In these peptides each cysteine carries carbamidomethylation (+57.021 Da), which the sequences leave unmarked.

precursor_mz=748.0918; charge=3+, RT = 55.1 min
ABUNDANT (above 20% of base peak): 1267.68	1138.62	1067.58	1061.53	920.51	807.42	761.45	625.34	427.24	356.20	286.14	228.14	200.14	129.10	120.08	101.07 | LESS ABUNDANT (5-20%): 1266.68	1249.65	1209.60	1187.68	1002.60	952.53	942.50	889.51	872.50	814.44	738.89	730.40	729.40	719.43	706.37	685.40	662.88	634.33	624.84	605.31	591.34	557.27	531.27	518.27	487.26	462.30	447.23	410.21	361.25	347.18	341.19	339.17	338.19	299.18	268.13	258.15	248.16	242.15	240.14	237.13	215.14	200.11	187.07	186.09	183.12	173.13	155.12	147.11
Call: SLKEQVEQLGQLQSDVVTLK
P(correct): 90%
Molecular formula: C97H168N26O34
Calculated mass: 2241.2216 Da
Precursor error: +14.2 ppm
Explained intensity: 18%
Protein: Cell shape-determining protein MreC (mreC, A0A1D2KDT8)
Position in protein: 78-97
Organism: Brochothrix thermosphacta
Identified fragments:
101.07	imm. Q
129.10	y1-H2O
147.11	y1
173.13	a2
183.12	b2-H2O
361.25	y3
685.40	b6
761.45	y7
814.44	b7
889.51	y8
942.50	b8
1002.60	y9
1187.68	y11

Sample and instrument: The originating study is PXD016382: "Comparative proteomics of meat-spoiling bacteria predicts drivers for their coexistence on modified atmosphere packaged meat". Recorded for this sample: material: bacterial cells; medium: meat simulation medium; time: exponential growth phase. Digested with trypsin. Fragmentation was carried out by HCD, with Q Exactive HF-X as the instrument.